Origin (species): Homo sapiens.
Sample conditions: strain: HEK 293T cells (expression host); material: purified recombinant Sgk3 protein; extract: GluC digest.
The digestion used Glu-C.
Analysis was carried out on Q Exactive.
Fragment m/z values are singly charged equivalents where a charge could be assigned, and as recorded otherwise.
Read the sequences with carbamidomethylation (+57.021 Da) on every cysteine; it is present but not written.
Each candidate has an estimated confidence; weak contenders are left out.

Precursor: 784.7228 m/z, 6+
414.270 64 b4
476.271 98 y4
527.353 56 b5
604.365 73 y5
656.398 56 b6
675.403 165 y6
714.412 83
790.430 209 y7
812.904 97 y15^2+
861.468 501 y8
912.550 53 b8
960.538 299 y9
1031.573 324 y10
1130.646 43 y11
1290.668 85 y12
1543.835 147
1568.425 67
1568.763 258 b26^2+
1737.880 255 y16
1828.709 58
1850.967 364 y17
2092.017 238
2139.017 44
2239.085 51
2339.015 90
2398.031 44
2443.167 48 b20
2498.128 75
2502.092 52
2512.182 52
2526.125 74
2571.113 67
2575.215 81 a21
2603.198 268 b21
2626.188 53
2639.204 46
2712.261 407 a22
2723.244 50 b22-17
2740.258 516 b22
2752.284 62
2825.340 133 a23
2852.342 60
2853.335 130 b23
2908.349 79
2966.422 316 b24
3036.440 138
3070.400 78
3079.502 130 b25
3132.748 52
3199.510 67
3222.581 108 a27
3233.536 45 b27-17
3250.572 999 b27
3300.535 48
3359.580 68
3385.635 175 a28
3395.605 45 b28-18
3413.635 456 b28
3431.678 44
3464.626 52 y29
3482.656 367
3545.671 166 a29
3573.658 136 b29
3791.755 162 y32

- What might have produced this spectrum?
  LTKALEQKPDDAQYYCQRAYCHILLGNYCVAVADAKKSLE [99%]

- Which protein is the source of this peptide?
  Protein SGT1 homolog (SUGT1, Q9Y2Z0), residues 34 to 73.

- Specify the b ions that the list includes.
  b4, b5, b6, b8, b20, b21, b22, b23, b24, b25, b26, b27, b28 and b29.

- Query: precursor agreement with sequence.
  m/z calculated: 784.7236. Resulting error: -1.1 ppm.

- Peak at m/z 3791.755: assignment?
  The signal at m/z 3791.755 corresponds to y32, namely the last 32 residues (PDDAQYYCQRAYCHILLGNYCVAVADAKKSLE), charge 1+.